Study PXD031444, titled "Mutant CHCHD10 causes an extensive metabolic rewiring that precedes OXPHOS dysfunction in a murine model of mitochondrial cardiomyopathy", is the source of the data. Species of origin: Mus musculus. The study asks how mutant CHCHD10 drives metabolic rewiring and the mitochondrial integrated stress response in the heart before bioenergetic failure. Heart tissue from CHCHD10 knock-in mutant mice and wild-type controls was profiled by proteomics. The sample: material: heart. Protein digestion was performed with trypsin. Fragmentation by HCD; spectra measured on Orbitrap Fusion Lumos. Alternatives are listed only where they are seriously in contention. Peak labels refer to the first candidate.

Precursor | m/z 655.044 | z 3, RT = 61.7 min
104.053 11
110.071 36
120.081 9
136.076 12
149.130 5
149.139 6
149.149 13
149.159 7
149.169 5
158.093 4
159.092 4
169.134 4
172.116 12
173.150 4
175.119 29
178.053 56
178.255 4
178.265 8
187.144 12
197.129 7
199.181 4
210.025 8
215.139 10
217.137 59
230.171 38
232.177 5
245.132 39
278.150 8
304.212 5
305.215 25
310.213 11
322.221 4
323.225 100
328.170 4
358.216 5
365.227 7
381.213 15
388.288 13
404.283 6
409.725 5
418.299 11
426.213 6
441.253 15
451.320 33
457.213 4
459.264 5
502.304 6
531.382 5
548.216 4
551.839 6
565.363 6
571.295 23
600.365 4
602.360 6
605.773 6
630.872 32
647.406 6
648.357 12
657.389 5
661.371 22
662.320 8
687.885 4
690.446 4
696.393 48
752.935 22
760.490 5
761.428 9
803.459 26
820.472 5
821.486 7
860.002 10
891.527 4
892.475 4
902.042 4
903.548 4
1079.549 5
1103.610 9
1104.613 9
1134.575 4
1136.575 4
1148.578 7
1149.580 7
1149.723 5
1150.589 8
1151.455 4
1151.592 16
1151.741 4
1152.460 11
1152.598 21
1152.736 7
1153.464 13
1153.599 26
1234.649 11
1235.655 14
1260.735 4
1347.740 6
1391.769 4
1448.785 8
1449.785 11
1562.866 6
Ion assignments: imm M (104.053) | y1-NH3 (158.093) | y1 (175.119) | a2 (217.137) | b2 (245.132) | tag ion (305.215) | b3 (358.216) | b4-H2O (441.253) | y4-NH3 (457.213) | b4 (459.264) | y6 2+ (502.304) | y7 2+ (551.839) | y5 (571.295) | y8 2+ (602.360) | y9 2+ (630.872) | y10-NH3 2+ (687.885) | internal GTVK(+304.21) (690.446) | y10 2+ (696.393) | y11 2+ (752.935) | y12 2+ (803.459) | y13 2+ (860.002) | y9 (1260.735) | y10 (1391.769)
Best match: MLITIMGTVK(+304.21)PNANR
Reliability: near certain, 99%
PTMs: a TMTpro tag on K10 | Chemical formula: C79[13C]7H152N22[15N]2O23S2 | Monoisotopic mass: 1962.1079 Da | Share of listed intensity explained: 32% | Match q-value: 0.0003 | Source protein: Galectin-3 (Lgals3, P16110) | Protein positions: 144-158 | Order taken from the database: M1-L2, P11-N14